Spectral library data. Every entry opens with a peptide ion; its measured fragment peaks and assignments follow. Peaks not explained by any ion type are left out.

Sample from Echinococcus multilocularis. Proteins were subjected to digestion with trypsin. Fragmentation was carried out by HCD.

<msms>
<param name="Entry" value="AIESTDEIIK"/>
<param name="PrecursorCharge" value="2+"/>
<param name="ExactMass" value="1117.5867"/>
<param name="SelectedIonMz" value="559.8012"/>
<ms2>
  <peak mass="84.045" rel_int="7" annotation="immonium E-H2O"/>
  <peak mass="84.082" rel_int="8" annotation="immonium K-NH3"/>
  <peak mass="86.097" rel_int="83" annotation="immonium L/I"/>
  <peak mass="102.055" rel_int="4" annotation="immonium E"/>
  <peak mass="129.103" rel_int="14" annotation="y1-H2O"/>
  <peak mass="130.086" rel_int="6" annotation="y1-NH3"/>
  <peak mass="147.113" rel_int="12" annotation="y1"/>
  <peak mass="157.134" rel_int="100" annotation="a2"/>
  <peak mass="185.129" rel_int="26" annotation="b2"/>
  <peak mass="260.196" rel_int="10" annotation="y2"/>
  <peak mass="346.124" rel_int="4" annotation="int TDE"/>
  <peak mass="358.163" rel_int="3" annotation="int DEI"/>
  <peak mass="373.281" rel_int="5" annotation="y3"/>
  <peak mass="433.157" rel_int="7" annotation="int ESTD"/>
  <peak mass="502.322" rel_int="5" annotation="y4"/>
  <peak mass="718.395" rel_int="6" annotation="y6"/>
  <peak mass="805.432" rel_int="13" annotation="y7"/>
  <peak mass="916.457" rel_int="5" annotation="y8-H2O"/>
  <peak mass="934.472" rel_int="17" annotation="y8"/>
</ms2>
</msms>
Estimated probability: 0.99

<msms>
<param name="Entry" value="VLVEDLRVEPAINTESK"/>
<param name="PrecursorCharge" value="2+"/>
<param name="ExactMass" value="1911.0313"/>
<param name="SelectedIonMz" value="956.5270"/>
<ms2>
  <peak mass="141.103" rel_int="8" annotation="int PA-CO"/>
  <peak mass="147.113" rel_int="39" annotation="y1"/>
  <peak mass="169.097" rel_int="13" annotation="int PA"/>
  <peak mass="185.165" rel_int="55" annotation="a2"/>
  <peak mass="198.088" rel_int="11" annotation="int NT-H2O"/>
  <peak mass="213.160" rel_int="75" annotation="b2"/>
  <peak mass="216.099" rel_int="20" annotation="int NT"/>
  <peak mass="216.134" rel_int="25" annotation="y2-H2O"/>
  <peak mass="228.134" rel_int="8" annotation="int IN"/>
  <peak mass="234.145" rel_int="100" annotation="y2"/>
  <peak mass="345.179" rel_int="29" annotation="y3-H2O"/>
  <peak mass="363.189" rel_int="20" annotation="y3"/>
  <peak mass="464.236" rel_int="37" annotation="y4"/>
  <peak mass="497.272" rel_int="9" annotation="int PAINT"/>
  <peak mass="498.303" rel_int="8" annotation="int LRVE"/>
  <peak mass="561.257" rel_int="15" annotation="y5-NH3"/>
  <peak mass="578.278" rel_int="41" annotation="y5"/>
  <peak mass="678.879" rel_int="40" annotation="y12^2+"/>
  <peak mass="797.489" rel_int="8" annotation="a7"/>
  <peak mass="825.486" rel_int="22" annotation="b7"/>
  <peak mass="841.442" rel_int="14" annotation="y8-H2O"/>
  <peak mass="850.444" rel_int="8" annotation="y15^2+"/>
  <peak mass="859.452" rel_int="37" annotation="y8"/>
  <peak mass="924.543" rel_int="8" annotation="b8"/>
  <peak mass="947.516" rel_int="12" annotation="precursor-H2O^2+"/>
  <peak mass="948.005" rel_int="16" annotation="precursor-NH3^2+"/>
  <peak mass="1025.602" rel_int="19" annotation="a9"/>
  <peak mass="1053.590" rel_int="86" annotation="b9"/>
  <peak mass="1087.559" rel_int="10" annotation="y10"/>
  <peak mass="1193.681" rel_int="12" annotation="a11"/>
  <peak mass="1221.682" rel_int="39" annotation="b11"/>
  <peak mass="1306.776" rel_int="37" annotation="a12"/>
  <peak mass="1334.762" rel_int="45" annotation="b12"/>
  <peak mass="1356.754" rel_int="9" annotation="y12"/>
  <peak mass="1448.821" rel_int="22" annotation="b13"/>
  <peak mass="1549.858" rel_int="8" annotation="b14"/>
  <peak mass="1650.904" rel_int="12" annotation="a15"/>
  <peak mass="1678.890" rel_int="27" annotation="b15"/>
</ms2>
</msms>
Estimated probability: 0.99

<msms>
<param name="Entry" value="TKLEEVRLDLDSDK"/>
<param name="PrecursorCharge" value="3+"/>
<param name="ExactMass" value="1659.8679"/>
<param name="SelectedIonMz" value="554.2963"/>
<ms2>
  <peak mass="129.102" rel_int="100" annotation="y1-H2O"/>
  <peak mass="130.087" rel_int="17" annotation="y1-NH3"/>
  <peak mass="147.113" rel_int="23" annotation="y1"/>
  <peak mass="212.139" rel_int="5" annotation="b2-H2O"/>
  <peak mass="230.150" rel_int="9" annotation="b2"/>
  <peak mass="262.140" rel_int="6" annotation="y2"/>
  <peak mass="343.236" rel_int="3" annotation="b3"/>
  <peak mass="349.172" rel_int="16" annotation="y3"/>
  <peak mass="464.198" rel_int="3" annotation="y4"/>
  <peak mass="520.612" rel_int="3" annotation="y13^3+"/>
  <peak mass="530.784" rel_int="6" annotation="y9^2+"/>
  <peak mass="577.282" rel_int="6" annotation="y5"/>
  <peak mass="595.309" rel_int="4" annotation="y10^2+"/>
  <peak mass="659.829" rel_int="11" annotation="y11^2+"/>
  <peak mass="707.363" rel_int="4" annotation="y12-H2O^2+"/>
  <peak mass="716.370" rel_int="33" annotation="y12^2+"/>
</ms2>
</msms>
Estimated probability: 0.99

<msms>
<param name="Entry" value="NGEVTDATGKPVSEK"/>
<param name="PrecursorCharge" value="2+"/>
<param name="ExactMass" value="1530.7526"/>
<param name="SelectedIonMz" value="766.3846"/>
<ms2>
  <peak mass="129.102" rel_int="17" annotation="y1-H2O"/>
  <peak mass="130.086" rel_int="5" annotation="y1-NH3"/>
  <peak mass="144.076" rel_int="6" annotation="a2"/>
  <peak mass="147.112" rel_int="13" annotation="y1"/>
  <peak mass="155.045" rel_int="8" annotation="b2-NH3"/>
  <peak mass="172.072" rel_int="67" annotation="b2"/>
  <peak mass="186.124" rel_int="5" annotation="int GK"/>
  <peak mass="187.071" rel_int="5" annotation="int GE"/>
  <peak mass="201.123" rel_int="6" annotation="int VT"/>
  <peak mass="258.144" rel_int="5" annotation="y2-H2O"/>
  <peak mass="273.119" rel_int="5" annotation="a3"/>
  <peak mass="283.103" rel_int="5" annotation="b3-H2O"/>
  <peak mass="284.087" rel_int="17" annotation="b3-NH3"/>
  <peak mass="287.172" rel_int="5" annotation="int TGK"/>
  <peak mass="288.119" rel_int="5" annotation="int TDA"/>
  <peak mass="301.114" rel_int="100" annotation="b3"/>
  <peak mass="363.187" rel_int="25" annotation="y3"/>
  <peak mass="383.156" rel_int="7" annotation="b4-NH3"/>
  <peak mass="400.184" rel_int="14" annotation="b4"/>
  <peak mass="413.204" rel_int="11" annotation="int PVSE"/>
  <peak mass="541.299" rel_int="12" annotation="y5-H2O"/>
  <peak mass="559.308" rel_int="72" annotation="y5"/>
  <peak mass="566.794" rel_int="12" annotation="y11^2+"/>
  <peak mass="616.334" rel_int="12" annotation="y12^2+"/>
  <peak mass="744.426" rel_int="19" annotation="y7"/>
  <peak mass="757.864" rel_int="8" annotation="precursor-NH3^2+"/>
  <peak mass="845.473" rel_int="27" annotation="y8"/>
  <peak mass="916.512" rel_int="25" annotation="y9"/>
  <peak mass="1013.528" rel_int="4" annotation="y10-H2O"/>
  <peak mass="1031.537" rel_int="28" annotation="y10"/>
  <peak mass="1114.567" rel_int="7" annotation="y11-H2O"/>
  <peak mass="1132.584" rel_int="59" annotation="y11"/>
  <peak mass="1231.643" rel_int="18" annotation="y12"/>
</ms2>
</msms>
Estimated probability: 0.99

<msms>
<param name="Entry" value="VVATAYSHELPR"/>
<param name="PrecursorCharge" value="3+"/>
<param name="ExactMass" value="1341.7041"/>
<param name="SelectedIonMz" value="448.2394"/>
<ms2>
  <peak mass="110.072" rel_int="36" annotation="immonium H"/>
  <peak mass="136.076" rel_int="71" annotation="immonium Y"/>
  <peak mass="171.149" rel_int="100" annotation="a2"/>
  <peak mass="175.119" rel_int="69" annotation="y1"/>
  <peak mass="199.145" rel_int="24" annotation="b2"/>
  <peak mass="272.172" rel_int="28" annotation="y2"/>
  <peak mass="326.183" rel_int="26" annotation="y5^2+"/>
  <peak mass="369.699" rel_int="16" annotation="y6^2+"/>
  <peak mass="385.255" rel_int="19" annotation="y3"/>
  <peak mass="451.229" rel_int="17" annotation="y7^2+"/>
  <peak mass="486.746" rel_int="13" annotation="y8^2+"/>
  <peak mass="514.299" rel_int="24" annotation="y4"/>
  <peak mass="537.270" rel_int="13" annotation="y9^2+"/>
  <peak mass="651.356" rel_int="30" annotation="y5"/>
  <peak mass="738.387" rel_int="54" annotation="y6"/>
  <peak mass="901.452" rel_int="30" annotation="y7"/>
  <peak mass="972.489" rel_int="23" annotation="y8"/>
</ms2>
</msms>
Estimated probability: 0.90

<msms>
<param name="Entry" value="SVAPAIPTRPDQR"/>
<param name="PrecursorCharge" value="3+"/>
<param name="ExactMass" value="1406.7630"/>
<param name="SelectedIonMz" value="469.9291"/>
<ms2>
  <peak mass="158.092" rel_int="3" annotation="y1-NH3"/>
  <peak mass="159.113" rel_int="100" annotation="a2"/>
  <peak mass="169.097" rel_int="42" annotation="b2-H2O"/>
  <peak mass="175.119" rel_int="24" annotation="y1"/>
  <peak mass="187.108" rel_int="48" annotation="b2"/>
  <peak mass="240.135" rel_int="11" annotation="b3-H2O"/>
  <peak mass="258.145" rel_int="5" annotation="b3"/>
  <peak mass="282.182" rel_int="6" annotation="int PAI"/>
  <peak mass="285.167" rel_int="6" annotation="y2-H2O"/>
  <peak mass="286.151" rel_int="9" annotation="y2-NH3"/>
  <peak mass="303.177" rel_int="100" annotation="y2"/>
  <peak mass="384.216" rel_int="13" annotation="y10^3+"/>
  <peak mass="426.719" rel_int="5" annotation="y7-NH3^2+"/>
  <peak mass="435.232" rel_int="25" annotation="y7^2+"/>
  <peak mass="527.295" rel_int="26" annotation="y9^2+"/>
  <peak mass="567.292" rel_int="18" annotation="int PTRPD"/>
  <peak mass="575.820" rel_int="29" annotation="y10^2+"/>
  <peak mass="611.339" rel_int="25" annotation="y11^2+"/>
  <peak mass="852.437" rel_int="11" annotation="y7-NH3"/>
</ms2>
</msms>
Estimated probability: 0.99